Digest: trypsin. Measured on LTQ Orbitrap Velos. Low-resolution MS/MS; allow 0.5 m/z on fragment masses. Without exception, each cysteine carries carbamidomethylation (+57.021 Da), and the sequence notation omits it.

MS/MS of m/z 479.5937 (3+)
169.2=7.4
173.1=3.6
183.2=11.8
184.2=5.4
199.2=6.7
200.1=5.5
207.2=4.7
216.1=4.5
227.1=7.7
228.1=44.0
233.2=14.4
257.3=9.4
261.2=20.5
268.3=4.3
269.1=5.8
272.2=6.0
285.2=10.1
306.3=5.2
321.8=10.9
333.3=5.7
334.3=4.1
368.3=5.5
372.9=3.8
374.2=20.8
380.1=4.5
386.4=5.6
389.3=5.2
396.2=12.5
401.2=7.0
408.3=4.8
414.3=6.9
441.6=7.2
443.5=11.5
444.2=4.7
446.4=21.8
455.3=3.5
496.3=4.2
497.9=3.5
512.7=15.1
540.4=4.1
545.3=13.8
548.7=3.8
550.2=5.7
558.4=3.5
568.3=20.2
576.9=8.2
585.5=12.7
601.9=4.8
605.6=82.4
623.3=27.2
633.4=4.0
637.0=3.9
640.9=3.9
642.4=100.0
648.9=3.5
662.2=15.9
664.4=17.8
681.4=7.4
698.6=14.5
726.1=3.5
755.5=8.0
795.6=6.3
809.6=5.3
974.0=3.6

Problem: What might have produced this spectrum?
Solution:
1) GGLGEMHIPVLADK - 99%

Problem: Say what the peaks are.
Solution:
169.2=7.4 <?>
173.1=3.6 <?>
183.2=11.8 <?>
184.2=5.4 <?>
199.2=6.7 <?>
200.1=5.5 <?>
207.2=4.7 <?>
216.1=4.5 <?>
227.1=7.7 <?>
228.1=44.0 <b3>
233.2=14.4 <?>
257.3=9.4 <a4>
261.2=20.5 <?>
268.3=4.3 <?>
269.1=5.8 <?>
272.2=6.0 <?>
285.2=10.1 <b4>
306.3=5.2 <?>
321.8=10.9 <y6++>
333.3=5.7 <y3>
334.3=4.1 <?>
368.3=5.5 <?>
372.9=3.8 <?>
374.2=20.8 <?>
380.1=4.5 <?>
386.4=5.6 <?>
389.3=5.2 <?>
396.2=12.5 <b5-H2O>
401.2=7.0 <?>
408.3=4.8 <?>
414.3=6.9 <b5>
441.6=7.2 <?>
443.5=11.5 <?>
444.2=4.7 <?>
446.4=21.8 <y4>
455.3=3.5 <?>
496.3=4.2 <b10++>
497.9=3.5 <?>
512.7=15.1 <y9++>
540.4=4.1 <?>
545.3=13.8 <y5 or b6>
548.7=3.8 <?>
550.2=5.7 <?>
558.4=3.5 <?>
568.3=20.2 <?>
576.9=8.2 <y10++>
585.5=12.7 <?>
601.9=4.8 <?>
605.6=82.4 <y11++>
623.3=27.2 <?>
633.4=4.0 <?>
637.0=3.9 <?>
640.9=3.9 <?>
642.4=100.0 <y6>
648.9=3.5 <?>
662.2=15.9 <y12++>
664.4=17.8 <b7-H2O>
681.4=7.4 <?>
698.6=14.5 <?>
726.1=3.5 <?>
755.5=8.0 <y7>
795.6=6.3 <?>
809.6=5.3 <?>
974.0=3.6 <?>

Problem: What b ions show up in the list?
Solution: b3, b4, b5 and b10.

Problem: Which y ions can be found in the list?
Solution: y3, y4, y6, y7, y9, y10, y11 and y12.